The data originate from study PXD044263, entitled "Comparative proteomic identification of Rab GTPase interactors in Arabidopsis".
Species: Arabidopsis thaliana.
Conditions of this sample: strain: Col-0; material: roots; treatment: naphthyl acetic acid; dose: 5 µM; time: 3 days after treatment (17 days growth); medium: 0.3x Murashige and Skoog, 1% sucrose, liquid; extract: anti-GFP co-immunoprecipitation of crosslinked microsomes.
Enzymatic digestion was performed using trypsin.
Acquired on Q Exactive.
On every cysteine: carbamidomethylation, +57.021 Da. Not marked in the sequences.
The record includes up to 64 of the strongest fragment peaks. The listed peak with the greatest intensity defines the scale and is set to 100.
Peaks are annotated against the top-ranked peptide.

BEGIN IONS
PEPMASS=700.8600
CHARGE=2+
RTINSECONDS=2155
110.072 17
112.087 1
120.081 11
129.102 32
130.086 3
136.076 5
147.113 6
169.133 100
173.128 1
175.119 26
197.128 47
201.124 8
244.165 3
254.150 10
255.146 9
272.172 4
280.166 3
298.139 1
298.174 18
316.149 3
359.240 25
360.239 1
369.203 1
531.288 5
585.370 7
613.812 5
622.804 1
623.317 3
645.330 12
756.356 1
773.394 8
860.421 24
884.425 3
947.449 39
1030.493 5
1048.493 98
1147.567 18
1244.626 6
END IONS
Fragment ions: y1 +R 175.119, y3 +AL 359.240, y5 +GD 531.288, y6 +N 645.330, y7 +Q 773.394, y8 +S 860.421, y9 +S 947.449, y10 +T 1048.493, y11 +V 1147.567, y12 +P 1244.626, b3 +GVP 254.150, y7-NH3 756.356, y10-H2O 1030.493, y12-H2O++ 613.812, a2 129.102, internal VP-CO 169.133, internal VT-CO 173.128, internal VP 197.128, internal VT 201.124, internal PVT-H2O 280.166, internal PVT 298.174, immonium R-NH3 112.087
ID: GVPVTSSQNGDALR, confident, 99%
Modifications: none
Calculated mass: 1399.7056 Da
Explained intensity: 86%
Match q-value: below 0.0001
Measured neutral mass: 1399.705 Da